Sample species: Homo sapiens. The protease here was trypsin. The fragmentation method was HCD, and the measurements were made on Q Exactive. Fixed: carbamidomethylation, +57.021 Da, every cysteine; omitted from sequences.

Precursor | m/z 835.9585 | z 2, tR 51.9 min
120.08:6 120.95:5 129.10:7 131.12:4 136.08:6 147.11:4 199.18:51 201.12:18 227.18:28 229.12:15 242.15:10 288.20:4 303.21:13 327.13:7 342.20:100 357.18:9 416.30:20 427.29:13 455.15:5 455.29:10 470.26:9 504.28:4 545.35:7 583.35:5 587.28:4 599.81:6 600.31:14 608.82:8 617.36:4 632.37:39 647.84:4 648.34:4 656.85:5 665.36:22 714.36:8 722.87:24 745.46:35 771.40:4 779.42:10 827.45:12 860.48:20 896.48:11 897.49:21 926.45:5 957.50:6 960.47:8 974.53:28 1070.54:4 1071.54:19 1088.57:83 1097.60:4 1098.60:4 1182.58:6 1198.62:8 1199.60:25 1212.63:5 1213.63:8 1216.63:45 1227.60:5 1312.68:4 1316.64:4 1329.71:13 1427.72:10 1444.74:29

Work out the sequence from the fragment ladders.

The 2+ precursor at m/z 835.9585 corresponds to a neutral mass of 1669.902 Da.

The y series is read from the C-terminus and starts from water plus a proton (19.018):
y1 147.11: +128.09 = K
y2 303.21: +156.10 = R
y3 416.30: +113.09 = L/I
y4 545.35: +129.05 = E
y5 632.37: +87.02 = S
y6 745.46: +113.09 = L/I
y7 860.48: +115.02 = D
y8 974.53: +114.05 = N
y9 1088.57: +114.04 = N
y10 1216.63: +128.06 = Q
y11 1329.71: +113.08 = L/I
y12 1444.74: +115.03 = D
Difference between MH+ and the last y ion: 226.17 = perhaps L/I + L/I

Take a proton (1.007) as the start and read the b series from the N-terminus:
b2 227.18: +226.17 = perhaps L/I + L/I
b3 342.20: +115.02 = D
b4 455.29: +113.09 = L/I
b5 583.35: +128.06 = Q
b? 926.45: +343.10 = a gap that this step does not resolve

So far the sequence reads <226.17>DLQNNDLSELRK, with masses in place of the unread parts. Mass does not tell L from I, so L stands for either.

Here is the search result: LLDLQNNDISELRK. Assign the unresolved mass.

LL accounts for the 226.17 gap (calc. 226.168).
Peptide mass: 1669.900 Da (calculated).

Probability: 99%
What each peak is: [(147.11, "y1 +K"), (303.21, "y2 +R"), (416.30, "y3 +L"), (545.35, "y4 +E"), (632.37, "y5 +S"), (745.46, "y6 +I"), (860.48, "y7 +D"), (974.53, "y8 +N"), (1088.57, "y9 +N"), (1216.63, "y10 +Q"), (608.82, "y10^2"), (1329.71, "y11 +L"), (665.36, "y11^2"), (1444.74, "y12 +D"), (722.87, "y12^2"), (779.42, "y13^2 +L"), (227.18, "b2 +LL"), (342.20, "b3 +D"), (455.29, "b4 +L"), (583.35, "b5 +Q"), (926.45, "b8 +NND"), (129.10, "y1-H2O"), (957.50, "y8-NH3"), (1071.54, "y9-NH3"), (1198.62, "y10-H2O"), (1199.60, "y10-NH3"), (599.81, "y10-H2O^2"), (600.31, "y10-NH3^2"), (1312.68, "y11-NH3"), (656.85, "y11-NH3^2"), (1427.72, "y12-NH3"), (714.36, "y12-NH3^2"), (199.18, "a2"), (427.29, "a4"), (827.45, "prec-NH3^2"), (201.12, "internal-IS"), (229.12, "internal-LD"), (242.15, "internal-LQ"), (357.18, "internal-DLQ"), (470.26, "internal-LDLQ")]